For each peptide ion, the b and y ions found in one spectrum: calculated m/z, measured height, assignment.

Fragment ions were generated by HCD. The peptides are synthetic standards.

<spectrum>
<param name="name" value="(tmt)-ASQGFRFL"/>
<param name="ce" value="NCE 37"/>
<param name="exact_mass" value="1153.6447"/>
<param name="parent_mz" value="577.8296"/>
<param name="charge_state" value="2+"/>
<Mz>301.207 388.239 435.271 516.298 573.319 582.340 639.361 720.388 767.420 854.452</Mz>
<I>22 11 6 17 80 4 12 100 7 30</I>
<label>"b(1)" "b(2)" "y(3)" "b(3)" "b(4)" "y(4)" "y(5)" "b(5)" "y(6)" "y(7)"</label>
</spectrum>

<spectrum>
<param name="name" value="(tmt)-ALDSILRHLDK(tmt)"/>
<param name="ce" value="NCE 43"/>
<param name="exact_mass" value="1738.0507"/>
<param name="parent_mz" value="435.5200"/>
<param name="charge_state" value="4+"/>
<Mz>301.207 371.226 376.276 414.291 449.277 491.303 499.813 505.819 529.318 562.361 568.343 604.387 605.877 616.350 663.391 729.434 741.446 842.518</Mz>
<I>94 16 74 49 13 59 26 53 100 9 3 18 9 32 4 7 10 3</I>
<label>"b(1)" "y(4)++" "y(1)" "b(2)" "y(5)++" "y(2)" "b(7)++" "y(6)++" "b(3)" "y(7)++" "b(8)++" "y(3)" "y(8)++" "b(4)" "y(9)++" "b(5)" "y(4)" "b(6)"</label>
</spectrum>

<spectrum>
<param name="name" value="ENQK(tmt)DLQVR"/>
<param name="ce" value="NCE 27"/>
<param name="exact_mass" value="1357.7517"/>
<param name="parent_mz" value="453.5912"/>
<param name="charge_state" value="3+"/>
<Mz>175.119 201.627 244.093 258.169 274.187 365.208 372.151 402.246 422.722 494.311 515.330 558.340 615.362 630.357</Mz>
<I>18 2 8 4 32 3 2 98 2 100 40 70 14 91</I>
<label>"y(1)" "y(3)++" "b(2)" "y(4)++" "y(2)" "b(4)++" "b(3)" "y(3)" "b(5)++" "y(6)++" "y(4)" "y(7)++" "y(8)++" "y(5)"</label>
</spectrum>

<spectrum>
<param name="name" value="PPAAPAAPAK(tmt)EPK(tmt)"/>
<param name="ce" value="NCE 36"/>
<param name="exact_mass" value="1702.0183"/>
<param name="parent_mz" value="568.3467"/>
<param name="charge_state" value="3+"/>
<Mz>195.113 266.150 337.187 376.276 473.328 480.318 505.277 515.837 564.363 576.314 599.882 602.371 615.856 635.400 683.927 719.445 754.964 803.490 959.629 1030.666 1127.719 1198.756</Mz>
<I>6 14 24 2 18 3 1 2 62 2 22 4 2 14 100 19 16 13 1 1 9 1</I>
<label>"b(2)" "b(3)" "b(4)" "y(1)" "y(2)" "y(4)++" "b(6)" "y(5)++" "y(6)++" "b(7)" "y(7)++" "y(3)" "b(11)++" "y(8)++" "y(9)++" "y(10)++" "y(11)++" "y(12)++" "y(4)" "y(5)" "y(6)" "y(7)"</label>
</spectrum>